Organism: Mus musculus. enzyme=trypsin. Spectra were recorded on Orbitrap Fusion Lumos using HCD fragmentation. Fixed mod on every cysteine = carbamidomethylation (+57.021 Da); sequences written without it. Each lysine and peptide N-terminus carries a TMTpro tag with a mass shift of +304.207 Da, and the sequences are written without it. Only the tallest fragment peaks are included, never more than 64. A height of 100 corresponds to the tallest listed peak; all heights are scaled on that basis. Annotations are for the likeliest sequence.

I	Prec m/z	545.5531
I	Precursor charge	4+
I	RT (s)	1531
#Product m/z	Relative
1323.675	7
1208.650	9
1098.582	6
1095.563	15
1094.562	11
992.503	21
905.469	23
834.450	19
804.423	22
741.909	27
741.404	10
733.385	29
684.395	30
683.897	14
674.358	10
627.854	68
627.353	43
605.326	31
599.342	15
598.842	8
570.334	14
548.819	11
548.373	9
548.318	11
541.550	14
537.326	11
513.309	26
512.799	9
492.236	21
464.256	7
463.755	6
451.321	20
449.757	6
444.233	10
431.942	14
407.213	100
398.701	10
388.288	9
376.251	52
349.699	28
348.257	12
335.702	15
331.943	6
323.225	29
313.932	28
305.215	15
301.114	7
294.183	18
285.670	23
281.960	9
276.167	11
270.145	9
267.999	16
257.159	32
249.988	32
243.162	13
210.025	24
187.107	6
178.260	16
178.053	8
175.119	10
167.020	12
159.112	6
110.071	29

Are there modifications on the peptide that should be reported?
None.

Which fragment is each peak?
451.321: y(1)+
294.183: y(4)+++
512.799: y(6)++
548.318: y(7)++
598.842: y(8)++
627.353: y(9)++
683.897: y(10)++
741.404: y(11)++
376.251: b(1)+
513.309: b(2)+
257.159: b(2)++
570.334: b(3)+
285.670: b(3)++
349.699: b(4)++
407.213: b(5)++
463.755: b(6)++
398.701: b(5)-NH3++
348.257: a(1)+
301.114: internal-GQD
110.071: Imm-H
305.215: cleaved tag
464.256: b(6)++ 13C
548.819: y(7)++ 13C

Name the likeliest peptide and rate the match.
{"AHGQDLGTAGSCLRK": 0.99}

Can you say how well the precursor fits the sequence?
The expected m/z is 545.5529, making the error +0.4 ppm.